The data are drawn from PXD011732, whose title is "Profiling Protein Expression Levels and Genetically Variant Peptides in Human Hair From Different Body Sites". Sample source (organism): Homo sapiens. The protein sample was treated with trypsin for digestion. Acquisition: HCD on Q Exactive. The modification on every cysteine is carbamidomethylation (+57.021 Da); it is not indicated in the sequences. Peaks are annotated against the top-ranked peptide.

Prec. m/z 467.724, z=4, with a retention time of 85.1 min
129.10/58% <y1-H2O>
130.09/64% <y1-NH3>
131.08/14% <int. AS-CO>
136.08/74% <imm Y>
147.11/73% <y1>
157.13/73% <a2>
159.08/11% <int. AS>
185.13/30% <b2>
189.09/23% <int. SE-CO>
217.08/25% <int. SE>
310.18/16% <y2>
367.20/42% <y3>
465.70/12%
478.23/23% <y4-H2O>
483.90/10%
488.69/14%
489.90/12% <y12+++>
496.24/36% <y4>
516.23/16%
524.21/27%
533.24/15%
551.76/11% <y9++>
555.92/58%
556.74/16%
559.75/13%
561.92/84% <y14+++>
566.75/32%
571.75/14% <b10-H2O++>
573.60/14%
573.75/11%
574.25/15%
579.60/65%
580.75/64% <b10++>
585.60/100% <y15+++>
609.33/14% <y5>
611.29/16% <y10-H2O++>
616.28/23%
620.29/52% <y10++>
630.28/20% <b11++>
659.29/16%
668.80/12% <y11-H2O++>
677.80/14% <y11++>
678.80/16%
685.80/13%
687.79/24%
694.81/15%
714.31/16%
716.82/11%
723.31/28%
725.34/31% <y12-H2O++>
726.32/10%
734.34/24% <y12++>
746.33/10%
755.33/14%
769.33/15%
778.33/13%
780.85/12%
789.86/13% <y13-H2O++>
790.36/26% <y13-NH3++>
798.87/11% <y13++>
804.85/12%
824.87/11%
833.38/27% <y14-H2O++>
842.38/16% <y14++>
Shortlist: {"LASELDHVQEVLEGYK + a calcium ion in place of two protons (+37.947 Da) (site open)": 0.90}
Precursor neutral mass: 1866.867 Da